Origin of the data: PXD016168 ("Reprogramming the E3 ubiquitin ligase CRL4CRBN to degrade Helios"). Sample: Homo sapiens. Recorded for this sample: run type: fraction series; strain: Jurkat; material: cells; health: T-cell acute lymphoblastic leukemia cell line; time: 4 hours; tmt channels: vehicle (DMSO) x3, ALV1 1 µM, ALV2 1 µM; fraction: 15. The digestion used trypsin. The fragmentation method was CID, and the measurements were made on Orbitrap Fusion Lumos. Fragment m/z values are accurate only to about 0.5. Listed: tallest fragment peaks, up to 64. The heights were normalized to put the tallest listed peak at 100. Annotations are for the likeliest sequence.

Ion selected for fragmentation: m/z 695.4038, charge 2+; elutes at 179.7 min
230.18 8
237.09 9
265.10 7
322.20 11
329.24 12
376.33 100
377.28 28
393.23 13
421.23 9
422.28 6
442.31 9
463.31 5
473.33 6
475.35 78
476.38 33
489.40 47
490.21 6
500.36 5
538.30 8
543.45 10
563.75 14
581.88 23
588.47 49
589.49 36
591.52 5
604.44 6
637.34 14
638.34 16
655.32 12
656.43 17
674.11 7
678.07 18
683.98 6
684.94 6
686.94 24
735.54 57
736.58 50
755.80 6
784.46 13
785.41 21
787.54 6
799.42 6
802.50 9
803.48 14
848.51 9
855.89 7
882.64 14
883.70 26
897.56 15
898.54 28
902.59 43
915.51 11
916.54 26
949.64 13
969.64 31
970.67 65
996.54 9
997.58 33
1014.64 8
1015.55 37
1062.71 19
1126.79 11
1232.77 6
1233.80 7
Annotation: 237.09 a2 | 265.10 b2 | 322.20 b3 | 376.33 y1 | 377.28 y1 13C | 393.23 a4 | 421.23 b4 | 475.35 y2 | 476.38 y2 13C | 588.47 y3 | 637.34 b6-H2O | 655.32 b6 | 735.54 y4 | 784.46 b7-H2O | 802.50 b7 | 882.64 y5 | 897.56 b8-H2O | 915.51 b8 | 969.64 y6 | 996.54 b9-H2O | 1014.64 b9
Top candidate: TYGVSFFLVK(tmt)
P(correct): 99%
Modifications: a TMT 6/10/11-plex tag on K10; Chemical formula: C66[13C]4H105N12[15N]O16; Calculated mass: 1388.7907 Da; Backbone bonds with an ion: 8 of 9; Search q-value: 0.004; Neutral mass: 1388.793 Da; Residues the ladder does not order: T1-Y2